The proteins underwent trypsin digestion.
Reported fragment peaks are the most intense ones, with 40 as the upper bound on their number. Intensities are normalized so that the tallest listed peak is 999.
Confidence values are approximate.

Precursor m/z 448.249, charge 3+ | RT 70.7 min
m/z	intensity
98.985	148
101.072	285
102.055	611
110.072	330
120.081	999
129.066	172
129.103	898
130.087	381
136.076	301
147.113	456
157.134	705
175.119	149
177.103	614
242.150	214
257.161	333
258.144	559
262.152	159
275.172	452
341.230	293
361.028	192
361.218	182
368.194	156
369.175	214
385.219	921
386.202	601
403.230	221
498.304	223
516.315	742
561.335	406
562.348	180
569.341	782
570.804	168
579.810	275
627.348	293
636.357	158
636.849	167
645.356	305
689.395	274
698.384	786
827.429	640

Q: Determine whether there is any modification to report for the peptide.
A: No modifications to list.

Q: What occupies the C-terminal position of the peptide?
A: The residue is lysine (K).

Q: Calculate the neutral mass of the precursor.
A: Result 1341.725 Da; calc: (m/z − 1.00728) × 3.

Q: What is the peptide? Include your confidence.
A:
  ALRIDEELQQK | confident, 99%

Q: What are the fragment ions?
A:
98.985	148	unassigned
101.072	285	imm. Q
102.055	611	imm. E
110.072	330	unassigned
120.081	999	unassigned
129.066	172	unassigned
129.103	898	y1-H2O
130.087	381	y1-NH3
136.076	301	unassigned
147.113	456	y1
157.134	705	a2
175.119	149	unassigned
177.103	614	unassigned
242.150	214	internal-LQ
257.161	333	y2-H2O
258.144	559	y2-NH3
262.152	159	unassigned
275.172	452	y2
341.230	293	b3
361.028	192	unassigned
361.218	182	unassigned
368.194	156	unassigned
369.175	214	unassigned
385.219	921	y3-H2O
386.202	601	y3-NH3
403.230	221	y3
498.304	223	y4-H2O
516.315	742	y4
561.335	406	unassigned
562.348	180	unassigned
569.341	782	b5
570.804	168	y9-H2O++
579.810	275	y9++
627.348	293	y5-H2O
636.357	158	y10++
636.849	167	unassigned
645.356	305	y5
689.395	274	unassigned
698.384	786	b6
827.429	640	b7

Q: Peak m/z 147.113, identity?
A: That peak, m/z 147.113, is y1: the last residue (K), charge 1+.